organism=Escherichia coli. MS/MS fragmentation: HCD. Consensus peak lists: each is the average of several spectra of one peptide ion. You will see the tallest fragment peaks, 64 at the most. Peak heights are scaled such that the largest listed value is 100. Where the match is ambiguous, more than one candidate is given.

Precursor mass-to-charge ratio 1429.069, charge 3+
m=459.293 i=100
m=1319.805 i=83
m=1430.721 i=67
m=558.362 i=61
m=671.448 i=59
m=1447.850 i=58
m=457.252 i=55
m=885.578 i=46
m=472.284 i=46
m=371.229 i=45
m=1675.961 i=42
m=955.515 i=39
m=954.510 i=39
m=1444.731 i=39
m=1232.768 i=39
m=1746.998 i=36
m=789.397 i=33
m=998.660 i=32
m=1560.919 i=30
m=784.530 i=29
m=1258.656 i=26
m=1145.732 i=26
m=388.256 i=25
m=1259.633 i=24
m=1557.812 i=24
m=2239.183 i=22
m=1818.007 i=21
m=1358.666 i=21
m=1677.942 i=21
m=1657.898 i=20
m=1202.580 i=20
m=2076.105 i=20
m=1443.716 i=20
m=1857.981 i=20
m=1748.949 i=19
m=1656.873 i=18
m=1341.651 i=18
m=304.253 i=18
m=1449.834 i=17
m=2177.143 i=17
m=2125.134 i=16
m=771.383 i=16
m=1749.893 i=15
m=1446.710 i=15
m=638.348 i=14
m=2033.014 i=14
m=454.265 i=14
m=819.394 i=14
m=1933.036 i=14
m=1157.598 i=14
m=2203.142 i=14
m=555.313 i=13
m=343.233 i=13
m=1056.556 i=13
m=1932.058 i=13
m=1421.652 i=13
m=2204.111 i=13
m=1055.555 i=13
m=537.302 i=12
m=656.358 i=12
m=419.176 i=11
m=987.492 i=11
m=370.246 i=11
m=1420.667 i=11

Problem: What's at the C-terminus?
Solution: K (lysine).

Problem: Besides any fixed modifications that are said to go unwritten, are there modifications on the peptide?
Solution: Nope.

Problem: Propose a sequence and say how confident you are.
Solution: SIAVTTTDPTNTGVSTTSSSSLTGSNAADLQSSFLTLLVAQLK 99%

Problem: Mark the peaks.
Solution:
388.256,y3+
459.293,y4+
558.362,y5+
671.448,y6+
784.530,y7+
885.578,y8+
998.660,y9+
1145.732,y10+
1232.768,y11+
1319.805,y12+
1447.850,y13+
1560.919,y14+
1675.961,y15+
1746.998,y16+
1818.007,y17+
1932.058,y18+
2076.105,y20+
2177.143,y21+
1748.949,y35++
371.229,b4+
472.284,b5+
789.397,b8+
987.492,b10+
1202.580,b12+
1259.633,b13+
1358.666,b14+
370.246,y3-H2O+
454.265,b5-H2O+
555.313,b6-H2O+
656.358,b7-H2O+
771.383,b8-H2O+
1341.651,b14-NH3+
343.233,a4+
419.176,int TTTD
1933.036,y18+ M+1

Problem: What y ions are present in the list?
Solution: y3, y4, y5, y6, y7, y8, y9, y10, y11, y12, y13, y14, y15, y16, y17, y18, y20, y21 and y35.

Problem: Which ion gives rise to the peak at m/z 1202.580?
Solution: m/z 1202.580 = b12+; the first 12 residues (SIAVTTTDPTNT), charge 1+.

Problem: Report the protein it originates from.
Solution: Basal-body rod modification protein FlgD (flgD, P75936), residues 2 to 44.